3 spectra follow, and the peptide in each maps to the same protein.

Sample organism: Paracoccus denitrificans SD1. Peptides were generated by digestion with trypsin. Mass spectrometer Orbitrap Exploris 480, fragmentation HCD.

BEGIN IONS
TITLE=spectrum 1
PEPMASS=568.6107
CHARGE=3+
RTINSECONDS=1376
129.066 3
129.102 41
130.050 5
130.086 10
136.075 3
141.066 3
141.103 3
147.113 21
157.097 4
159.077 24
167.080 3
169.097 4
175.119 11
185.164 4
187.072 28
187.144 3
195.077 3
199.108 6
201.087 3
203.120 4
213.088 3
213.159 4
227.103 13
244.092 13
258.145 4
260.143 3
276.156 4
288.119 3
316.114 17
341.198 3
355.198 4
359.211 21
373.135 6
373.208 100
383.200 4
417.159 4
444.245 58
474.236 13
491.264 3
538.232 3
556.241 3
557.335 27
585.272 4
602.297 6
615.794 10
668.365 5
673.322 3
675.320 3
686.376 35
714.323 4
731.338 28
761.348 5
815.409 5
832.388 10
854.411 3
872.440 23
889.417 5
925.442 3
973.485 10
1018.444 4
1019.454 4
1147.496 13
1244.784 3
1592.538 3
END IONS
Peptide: KMVDQETGEEIAPEK
Assignment confidence: 0.99
Peak identities:
y3: 373.21
y4: 444.25
y1-H2O: 129.10
y6: 686.38
b6: 731.34
int GE: 187.07
y5: 557.34
int TG: 159.08
y8: 872.44
y1: 147.11
b3: 359.21
int GEE: 316.11
int DQ: 244.09
int PE: 227.10
b10: 1147.50
b4: 474.24
y9: 973.49
y1-NH3: 130.09
y11++: 615.79
b7: 832.39
b5: 602.30
int PE-CO: 199.11
int DQE: 373.14
b8: 889.42
y7: 815.41
y6-H2O: 668.37
y3-H2O: 355.20
y2-H2O: 258.15
int ETGE: 417.16
int AP: 169.10
b5-NH3: 585.27
y2: 276.16
b9 isotope: 1019.45
b6-NH3: 714.32
b9: 1018.44
int AP-CO: 141.10
int ETG: 288.12
y12++: 673.32
int TG-H2O: 141.07
b2: 260.14
b3-H2O: 341.20

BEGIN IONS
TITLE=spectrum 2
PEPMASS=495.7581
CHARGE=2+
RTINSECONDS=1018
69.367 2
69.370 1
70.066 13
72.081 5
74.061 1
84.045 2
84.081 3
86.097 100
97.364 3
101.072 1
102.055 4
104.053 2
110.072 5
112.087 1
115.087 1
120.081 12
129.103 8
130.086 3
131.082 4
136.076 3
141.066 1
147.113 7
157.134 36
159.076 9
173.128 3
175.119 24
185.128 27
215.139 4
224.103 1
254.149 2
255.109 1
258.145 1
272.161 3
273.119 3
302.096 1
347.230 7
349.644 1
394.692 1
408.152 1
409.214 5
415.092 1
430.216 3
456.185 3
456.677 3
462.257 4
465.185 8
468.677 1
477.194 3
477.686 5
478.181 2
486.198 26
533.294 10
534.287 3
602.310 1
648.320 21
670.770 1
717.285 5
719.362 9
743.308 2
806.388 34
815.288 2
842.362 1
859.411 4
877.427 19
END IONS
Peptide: IASAN[+0.9840]ADSIK
Assignment confidence: 0.99
Peak identities:
Imm-L/I: 86.10
a2: 157.13
y8: 806.39
b2: 185.13
y6: 648.32
y9: 877.43
y5: 533.29
y7: 719.36
int AS: 159.08
y1-H2O: 129.10
y1: 147.11
y3: 347.23
int AS-CO: 131.08
y9-H2O: 859.41
y4: 462.26
Imm-K-NH3: 84.08
y9-H2O++: 430.22
b3: 272.16
y1-NH3: 130.09
b3-H2O: 254.15
y8-H2O++: 394.69
y5-H2O++: 258.15
int N[+0.9840]AD: 302.10
int AS-H2O: 141.07

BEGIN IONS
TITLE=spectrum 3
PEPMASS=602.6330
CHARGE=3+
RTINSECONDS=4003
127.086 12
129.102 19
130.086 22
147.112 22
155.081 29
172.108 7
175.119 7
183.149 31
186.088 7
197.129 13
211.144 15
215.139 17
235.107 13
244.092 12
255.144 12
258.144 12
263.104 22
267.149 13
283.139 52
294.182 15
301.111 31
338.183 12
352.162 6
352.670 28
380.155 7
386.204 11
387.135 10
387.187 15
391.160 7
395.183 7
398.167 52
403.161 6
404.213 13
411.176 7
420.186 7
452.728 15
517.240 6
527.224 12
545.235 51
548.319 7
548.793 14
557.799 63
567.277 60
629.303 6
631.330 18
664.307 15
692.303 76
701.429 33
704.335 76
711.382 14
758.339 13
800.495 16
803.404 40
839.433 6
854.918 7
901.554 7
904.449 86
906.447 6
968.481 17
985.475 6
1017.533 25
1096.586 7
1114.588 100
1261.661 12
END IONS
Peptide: PGQDFFPLTVHYQEK
Assignment confidence: 0.99
Peak identities:
y9: 1114.59
y7: 904.45
y5: 704.34
b6: 692.30
y9++: 557.80
y4: 567.28
b3: 283.14
b4: 398.17
b5: 545.24
y6: 803.40
int GQD: 301.11
int PL-CO: 183.15
b2: 155.08
y5++: 352.67
y8: 1017.53
y1: 147.11
y1-NH3: 130.09
int DF: 263.10
y1-H2O: 129.10
y10++: 631.33
int LT: 215.14
int PL: 211.14
a6: 664.31
y3-NH3: 387.19
y7++: 452.73
int PLTVHY: 711.38
y9-H2O++: 548.79
int LT-H2O: 197.13
int DF-CO: 235.11
y3: 404.21
int QD: 244.09
y10: 1261.66
int TVH: 338.18
a3: 255.14
b5-H2O: 527.22
y2-H2O: 258.14
a2: 127.09
y3-H2O: 386.20
int GQ: 186.09
int QDF: 391.16
int PLTVH: 548.32
y14++: 854.92
y9-H2O: 1096.59
b4-H2O: 380.16
a5: 517.24
b9-H2O: 985.48

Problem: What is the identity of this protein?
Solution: Polyribonucleotide nucleotidyltransferase (pnp, A1B5P9).

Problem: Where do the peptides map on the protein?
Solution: PGQDFFPLTVHYQEK (52-66), IASANADSIK (601-610), KMVDQETGEEIAPEK (694-708).

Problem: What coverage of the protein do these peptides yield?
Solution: The sequence coverage is 40 of 715 residues, equal to 6%.